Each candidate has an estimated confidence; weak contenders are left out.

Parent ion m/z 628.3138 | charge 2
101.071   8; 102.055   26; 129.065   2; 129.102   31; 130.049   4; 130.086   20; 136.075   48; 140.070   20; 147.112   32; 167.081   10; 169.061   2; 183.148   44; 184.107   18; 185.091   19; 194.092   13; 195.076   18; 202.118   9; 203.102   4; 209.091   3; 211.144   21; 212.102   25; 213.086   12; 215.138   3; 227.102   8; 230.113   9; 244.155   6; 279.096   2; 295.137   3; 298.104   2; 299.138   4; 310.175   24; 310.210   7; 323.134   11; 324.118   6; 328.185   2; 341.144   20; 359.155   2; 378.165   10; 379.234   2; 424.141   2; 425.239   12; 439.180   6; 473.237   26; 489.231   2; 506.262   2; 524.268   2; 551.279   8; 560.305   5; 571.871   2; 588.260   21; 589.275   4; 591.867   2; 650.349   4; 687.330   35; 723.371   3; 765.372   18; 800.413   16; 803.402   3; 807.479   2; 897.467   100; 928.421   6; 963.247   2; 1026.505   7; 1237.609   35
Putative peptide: QTEPIVDYYK [99%]
Molecular formula: C58H86N12O19 | Mass error: -0.1 ppm | Explained intensity: 74% | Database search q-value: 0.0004 | Source protein: Adenylate kinase (ADK1, A0AAV5QXF8) | Protein positions: 213-222 | Neutral mass: 1254.613 Da | Residues whose order the peaks leave open: Q1-T2
Assignments:
ion	m/z
a1	101.07
Imm-E	102.06
y1-H2O	129.10
y1-NH3	130.09
Imm-Y	136.08
y1	147.11
PI-CO internal	183.15
a2	202.12
EP-H2O internal	209.09
PI internal	211.14
b2-H2O	212.10
b2-NH3	213.09
EP internal	227.10
b2	230.11
DY internal	279.10
y2	310.18
PIV internal	310.21
IVD internal	328.19
b3-H2O	341.14
b3	359.16
VDY internal	378.17
PIVD internal	425.24
b4-NH3	439.18
y3	473.24
b5-H2O	551.28
y4	588.26
b6-H2O	650.35
y5	687.33
b7-H2O	765.37
y6	800.41
y7	897.47
y8	1026.51

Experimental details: Taxon: Saccharomycopsis capsularis. The study asks whether the conserved tRNA-Leu(CAG) gene in Saccharomycopsis yeasts, which translate CUG as serine, contributes to translation, particularly during sporulation. This dataset covers a tRNA-Leu(CAG) deletion strain of S. capsularis grown under sporulation conditions, analysed by shotgun proteomics to check how CUG codons are translated. Sample details: strain: NRRL Y-17639; genotype: tRNA-Leu(CAG) deletion; material: cells; treatment: sporulation condition; medium: YM agar; time: 24 days at 25 °C. Proteolysis: trypsin. Mass spectrometer used: Q Exactive. Fragments with a clear isotope pattern were recalculated as singly charged ions.